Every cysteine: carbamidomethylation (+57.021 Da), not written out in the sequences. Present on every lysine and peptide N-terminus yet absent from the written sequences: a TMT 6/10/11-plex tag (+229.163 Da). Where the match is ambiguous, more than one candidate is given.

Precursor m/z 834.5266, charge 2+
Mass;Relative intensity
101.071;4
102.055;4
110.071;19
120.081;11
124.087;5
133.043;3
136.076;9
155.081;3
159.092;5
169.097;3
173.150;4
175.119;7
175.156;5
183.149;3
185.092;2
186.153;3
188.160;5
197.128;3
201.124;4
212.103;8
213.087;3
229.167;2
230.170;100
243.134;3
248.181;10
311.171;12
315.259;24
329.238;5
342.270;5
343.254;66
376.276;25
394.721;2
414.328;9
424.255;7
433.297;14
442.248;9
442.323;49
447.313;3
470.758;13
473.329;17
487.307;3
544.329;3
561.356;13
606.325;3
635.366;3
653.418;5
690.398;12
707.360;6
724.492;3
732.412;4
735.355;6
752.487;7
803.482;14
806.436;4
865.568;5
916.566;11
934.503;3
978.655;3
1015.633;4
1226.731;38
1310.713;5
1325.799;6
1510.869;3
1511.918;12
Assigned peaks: {"376.276": "y1 +K", "433.297": "y2 +G", "561.356": "y3 +Q", "690.398": "y4 +E", "803.482": "y5 +L", "916.566": "y6 +L", "1015.633": "y7 +V", "1226.731": "y9 +PN", "1325.799": "y10 +V", "343.254": "b1 +I", "442.323": "b2 +V", "653.418": "b4 +PN", "752.487": "b5 +V", "865.568": "b6 +L", "978.655": "b7 +L", "544.329": "y3-NH3", "315.259": "a1", "414.328": "a2", "724.492": "a5", "197.128": "int(VP)", "212.103": "int(PN)", "243.134": "int(LE)", "311.171": "int(VPN)", "424.255": "int(PNVL)", "101.071": "imm Q", "102.055": "imm E", "230.170": "cleaved tag"}
Interpretation: IVPNVLLEQGK (prob. 99%)
Modified residues: only the fixed ones
Chemical formula: C71[13C]8H136N16[15N]2O20
Matched intensity: 68%
Backbone bonds with an ion: 9 of 10
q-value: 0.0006

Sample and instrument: Sample from Homo sapiens. Conditions of this sample: material: esophageal biopsy; multiplexed: Barrett's esophagus, paired adjacent normal and non-Barrett's control biopsies. The proteins had been digested by trypsin. The instrument in this experiment was Q Exactive HF-X. Multiply charged fragments may be listed at their singly charged m/z, since the data were charge-deconvoluted.